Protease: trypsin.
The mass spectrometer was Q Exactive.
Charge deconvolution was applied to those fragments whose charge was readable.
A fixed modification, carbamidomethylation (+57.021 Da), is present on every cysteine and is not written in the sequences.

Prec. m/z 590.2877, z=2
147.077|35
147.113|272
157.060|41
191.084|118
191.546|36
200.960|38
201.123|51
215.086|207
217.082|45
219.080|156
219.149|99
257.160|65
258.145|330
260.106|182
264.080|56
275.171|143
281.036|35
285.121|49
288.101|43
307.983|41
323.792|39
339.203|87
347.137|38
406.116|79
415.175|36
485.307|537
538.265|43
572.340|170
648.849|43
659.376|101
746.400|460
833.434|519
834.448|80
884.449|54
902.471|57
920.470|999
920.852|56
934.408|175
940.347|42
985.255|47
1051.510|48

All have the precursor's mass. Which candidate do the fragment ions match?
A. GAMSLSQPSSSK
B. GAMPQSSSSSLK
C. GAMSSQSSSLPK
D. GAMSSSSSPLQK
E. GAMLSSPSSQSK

Final answer: D, GAMSSSSSPLQK. Matched b and y ions: 6 for A, 4 for B, 7 for C, 11 for D and 4 for E.

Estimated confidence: 99%
Fragment assignments:
147.113,y1
275.171,y2
485.307,y4
572.340,y5
659.376,y6
746.400,y7
833.434,y8
920.470,y9
1051.510,y10
260.106,b3
347.137,b4
257.160,y2-H2O
258.145,y2-NH3
191.084,int MS-CO
219.080,int MS
339.203,int PLQ